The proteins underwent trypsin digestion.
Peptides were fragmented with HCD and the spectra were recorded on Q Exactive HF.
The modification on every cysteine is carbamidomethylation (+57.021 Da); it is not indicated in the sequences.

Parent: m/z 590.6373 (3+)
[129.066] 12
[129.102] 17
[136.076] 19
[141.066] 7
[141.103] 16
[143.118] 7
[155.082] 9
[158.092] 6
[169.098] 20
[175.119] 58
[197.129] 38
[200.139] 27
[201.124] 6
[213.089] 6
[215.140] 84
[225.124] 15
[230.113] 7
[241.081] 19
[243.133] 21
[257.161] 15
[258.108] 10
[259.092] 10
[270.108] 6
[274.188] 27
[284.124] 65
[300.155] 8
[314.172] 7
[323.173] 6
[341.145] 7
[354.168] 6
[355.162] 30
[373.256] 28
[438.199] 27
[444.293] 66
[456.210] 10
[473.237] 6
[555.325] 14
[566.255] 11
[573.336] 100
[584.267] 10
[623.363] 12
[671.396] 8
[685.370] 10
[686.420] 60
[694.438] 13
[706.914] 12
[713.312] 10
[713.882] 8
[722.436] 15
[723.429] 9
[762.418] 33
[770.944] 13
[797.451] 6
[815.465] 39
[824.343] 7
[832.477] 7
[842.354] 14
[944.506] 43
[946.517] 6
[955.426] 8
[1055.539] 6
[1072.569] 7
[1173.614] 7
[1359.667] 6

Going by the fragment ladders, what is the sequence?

Precursor m/z 590.6373 at 3+ works out to 1768.890 Da neutral mass.

Starting from water plus a proton (19.018), the y series reads from the C-terminus:
y1 175.119: +156.101 = R
y2 274.188: +99.069 = V
y3 373.256: +99.068 = V
y4 444.293: +71.037 = A
y5 573.336: +129.043 = E
y6 686.420: +113.084 = L/I
y7 815.465: +129.045 = E
y8 944.506: +129.041 = E
y9 1072.569: +128.063 = Q
y10 1173.614: +101.045 = T
y12 1359.667: +186.053 = maybe A + D, or E + G; order not shown
Step from the last y ion to MH+: 410.23 = an unresolved gap

Combined: <gap 410.23><gap 186.053>TQEELEAVVR. These steps give only the mass of each gap. Read L as L or I.

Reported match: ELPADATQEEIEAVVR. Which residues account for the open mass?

ELPA accounts for the 410.23 gap (calc. 410.217).
DA accounts for the 186.053 gap (calc. 186.064).
Calculated mass 1768.884 Da; observed 1768.890 Da.

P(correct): 0.99
Peak assignments: [(175.12, "y1"), (274.19, "y2"), (373.26, "y3"), (444.29, "y4"), (573.34, "y5"), (686.42, "y6"), (815.47, "y7"), (944.51, "y8"), (1072.57, "y9"), (1173.61, "y10"), (1359.67, "y12"), (243.13, "b2"), (158.09, "y1-NH3"), (257.16, "y2-NH3"), (555.33, "y5-H2O"), (797.45, "y7-H2O"), (1055.54, "y9-NH3"), (225.12, "b2-H2O"), (215.14, "a2"), (141.10, "int(PA-CO)"), (169.10, "int(PA)"), (230.11, "int(TQ)"), (241.08, "int(EE-H2O)"), (258.11, "int(QE)"), (259.09, "int(EE)"), (284.12, "int(PAD)"), (300.16, "int(EAV)"), (314.17, "int(IEA)"), (355.16, "int(PADA)"), (456.21, "int(PADAT)"), (584.27, "int(PADATQ)")]